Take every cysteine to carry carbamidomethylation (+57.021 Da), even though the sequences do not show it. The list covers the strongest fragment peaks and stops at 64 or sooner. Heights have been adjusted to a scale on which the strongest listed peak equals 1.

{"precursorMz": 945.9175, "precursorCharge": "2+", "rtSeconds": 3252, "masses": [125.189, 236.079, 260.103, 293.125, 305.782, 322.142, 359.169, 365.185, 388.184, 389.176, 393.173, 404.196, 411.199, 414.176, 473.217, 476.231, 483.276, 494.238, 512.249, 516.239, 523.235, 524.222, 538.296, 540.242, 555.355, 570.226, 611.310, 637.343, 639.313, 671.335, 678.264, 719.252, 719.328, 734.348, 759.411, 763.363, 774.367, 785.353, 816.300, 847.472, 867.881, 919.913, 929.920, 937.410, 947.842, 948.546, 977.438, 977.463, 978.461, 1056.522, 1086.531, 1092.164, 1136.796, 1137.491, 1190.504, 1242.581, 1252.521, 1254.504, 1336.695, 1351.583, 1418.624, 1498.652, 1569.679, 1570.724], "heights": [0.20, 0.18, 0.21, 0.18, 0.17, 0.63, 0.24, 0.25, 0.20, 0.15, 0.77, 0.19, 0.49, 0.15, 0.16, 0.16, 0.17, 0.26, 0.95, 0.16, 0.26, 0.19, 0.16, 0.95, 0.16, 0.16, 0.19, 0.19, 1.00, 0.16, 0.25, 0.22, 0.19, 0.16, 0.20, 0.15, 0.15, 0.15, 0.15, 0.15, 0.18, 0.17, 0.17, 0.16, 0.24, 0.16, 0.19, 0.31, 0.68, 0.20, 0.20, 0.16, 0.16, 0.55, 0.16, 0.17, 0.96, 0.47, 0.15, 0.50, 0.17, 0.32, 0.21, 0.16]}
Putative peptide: TGYAFVDCPDESW(diox)ALK - 35%
Neutral mass: 1889.820 Da
Explained peaks: 977.46 -> y(8); 1137.49 -> y(9) +C; 1252.52 -> y(10) +D; 1351.58 -> y(11) +V; 1498.65 -> y(12) +F; 1569.68 -> y(13) +A; 785.35 -> y(13) 2+; 322.14 -> b(3) +TGY; 393.17 -> b(4) +A; 540.24 -> b(5) +F; 639.31 -> b(6) +V; 512.25 -> a(5); 937.41 -> prec-NH3 2+

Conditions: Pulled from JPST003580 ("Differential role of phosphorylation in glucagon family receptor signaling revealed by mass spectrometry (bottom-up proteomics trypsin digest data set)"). Sample origin: Homo sapiens. Sample conditions: strain: FreeStyle 293-F; material: cells; treatment: biotinylated GCGR antagonist; dose: 1 µM; time: 10 min. The peptides result from digestion with trypsin.